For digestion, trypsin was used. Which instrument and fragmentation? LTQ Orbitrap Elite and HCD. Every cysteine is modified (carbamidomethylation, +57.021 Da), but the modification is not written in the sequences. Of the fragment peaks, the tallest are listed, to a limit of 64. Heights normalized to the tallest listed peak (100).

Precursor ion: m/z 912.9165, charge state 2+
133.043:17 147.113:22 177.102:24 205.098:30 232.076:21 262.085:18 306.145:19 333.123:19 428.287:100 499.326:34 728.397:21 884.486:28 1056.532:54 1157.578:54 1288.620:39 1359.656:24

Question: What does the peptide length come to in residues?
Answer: Number of residues: 18.

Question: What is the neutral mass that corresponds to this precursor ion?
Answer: M = (m/z − 1.00728) × 2 = 1823.818 Da.

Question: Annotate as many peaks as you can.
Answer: 428.287 is y4 | 1157.578 is y12 | 1056.532 is y11 | 1288.620 is y13 | 499.326 is y5 | 205.098 is b2 | 884.486 is y9 | 1359.656 is y14 | 177.102 is a2 | 147.113 is y1 | 232.076 is CA internal | 728.397 is y7 | 306.145 is b3 | 333.123 is TCA internal | 262.085 is TC internal | 133.043 is immonium C(cam)

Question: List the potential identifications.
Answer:
#1 GFTCAMTGDGVNDAPALK, 99%

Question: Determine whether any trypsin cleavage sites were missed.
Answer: There are none.

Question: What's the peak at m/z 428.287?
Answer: m/z 428.287 is assigned as y4, that is, the last 4 residues (PALK), charge 1+.